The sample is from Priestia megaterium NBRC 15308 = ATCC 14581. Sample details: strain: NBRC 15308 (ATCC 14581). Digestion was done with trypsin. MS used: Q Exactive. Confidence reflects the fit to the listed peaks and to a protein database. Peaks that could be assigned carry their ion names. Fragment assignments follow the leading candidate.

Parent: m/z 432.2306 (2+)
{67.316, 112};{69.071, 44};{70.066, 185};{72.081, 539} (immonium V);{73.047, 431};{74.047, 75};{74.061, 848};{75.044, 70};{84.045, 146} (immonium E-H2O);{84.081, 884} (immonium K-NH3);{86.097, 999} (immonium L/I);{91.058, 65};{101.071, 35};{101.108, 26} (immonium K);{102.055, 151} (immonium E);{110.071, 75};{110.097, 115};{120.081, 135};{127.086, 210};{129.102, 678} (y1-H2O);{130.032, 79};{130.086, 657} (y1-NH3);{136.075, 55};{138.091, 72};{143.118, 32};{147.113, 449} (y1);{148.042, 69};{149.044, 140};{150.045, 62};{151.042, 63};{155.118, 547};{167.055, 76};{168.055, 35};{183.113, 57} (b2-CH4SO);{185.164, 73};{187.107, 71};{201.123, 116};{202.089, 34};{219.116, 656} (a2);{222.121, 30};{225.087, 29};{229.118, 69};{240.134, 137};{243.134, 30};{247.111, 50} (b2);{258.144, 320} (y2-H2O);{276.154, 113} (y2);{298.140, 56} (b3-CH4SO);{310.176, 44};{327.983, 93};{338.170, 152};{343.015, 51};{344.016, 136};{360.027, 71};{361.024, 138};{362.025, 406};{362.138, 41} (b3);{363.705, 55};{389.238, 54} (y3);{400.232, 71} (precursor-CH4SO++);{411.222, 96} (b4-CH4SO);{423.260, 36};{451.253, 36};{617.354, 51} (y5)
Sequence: M[Oxidation]VDLIEK, 0.65 / M[Oxidation]VDIIEK, 0.25 / M[Oxidation]VDLLEK, 0.05
Precursor neutral mass: 862.447 Da